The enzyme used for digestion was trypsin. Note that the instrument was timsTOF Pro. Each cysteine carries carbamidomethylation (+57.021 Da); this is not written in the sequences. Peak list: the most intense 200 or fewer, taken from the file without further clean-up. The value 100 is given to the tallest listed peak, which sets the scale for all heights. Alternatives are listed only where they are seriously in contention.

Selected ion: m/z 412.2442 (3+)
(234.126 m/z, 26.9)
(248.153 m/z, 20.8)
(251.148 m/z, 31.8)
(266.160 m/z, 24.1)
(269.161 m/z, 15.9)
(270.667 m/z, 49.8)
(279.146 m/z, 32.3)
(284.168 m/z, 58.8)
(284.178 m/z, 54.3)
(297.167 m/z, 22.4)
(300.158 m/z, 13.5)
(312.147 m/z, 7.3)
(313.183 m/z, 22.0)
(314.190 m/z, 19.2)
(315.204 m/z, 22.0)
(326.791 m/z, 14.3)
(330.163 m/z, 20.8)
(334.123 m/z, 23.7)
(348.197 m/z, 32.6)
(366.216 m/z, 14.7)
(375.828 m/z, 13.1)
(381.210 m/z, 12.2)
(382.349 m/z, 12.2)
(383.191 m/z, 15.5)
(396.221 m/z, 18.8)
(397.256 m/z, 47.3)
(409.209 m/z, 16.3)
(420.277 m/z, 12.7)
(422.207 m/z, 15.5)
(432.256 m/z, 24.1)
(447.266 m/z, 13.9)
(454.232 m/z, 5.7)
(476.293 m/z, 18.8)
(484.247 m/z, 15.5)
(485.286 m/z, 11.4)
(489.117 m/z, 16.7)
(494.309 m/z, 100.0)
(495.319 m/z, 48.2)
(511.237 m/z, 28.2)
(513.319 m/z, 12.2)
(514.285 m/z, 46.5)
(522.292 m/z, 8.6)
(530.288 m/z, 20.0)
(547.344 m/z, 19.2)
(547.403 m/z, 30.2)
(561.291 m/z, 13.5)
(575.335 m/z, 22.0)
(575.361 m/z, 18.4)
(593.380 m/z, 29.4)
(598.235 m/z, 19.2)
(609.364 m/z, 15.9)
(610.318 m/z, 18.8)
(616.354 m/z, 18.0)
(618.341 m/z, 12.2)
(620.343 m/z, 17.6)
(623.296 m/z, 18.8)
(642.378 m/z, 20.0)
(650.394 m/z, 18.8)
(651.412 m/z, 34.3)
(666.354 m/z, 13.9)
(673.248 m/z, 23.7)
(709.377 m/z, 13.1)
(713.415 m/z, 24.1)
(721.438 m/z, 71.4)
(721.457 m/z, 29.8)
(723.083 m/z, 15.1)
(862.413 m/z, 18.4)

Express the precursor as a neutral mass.
In daltons, 1233.711, from (m/z − 1.00728) × 3.

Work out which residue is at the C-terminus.
K (lysine).

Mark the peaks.
y2 +HK at 284.168 | y3 +L at 397.256 | y4 +P at 494.309 | y5 +V at 593.380 | y6 +G at 650.394 | y7 +A at 721.438 | b3 +TVE at 330.163 | b5 +AI at 514.285 | y2-H2O at 266.160 | b4-H2O at 383.191

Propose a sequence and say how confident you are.
#1 TVEAIAGVPLHK (prob. 0.99)

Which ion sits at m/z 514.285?
m/z 514.285 is due to b5, that is, the first 5 residues (TVEAI), charge 1+.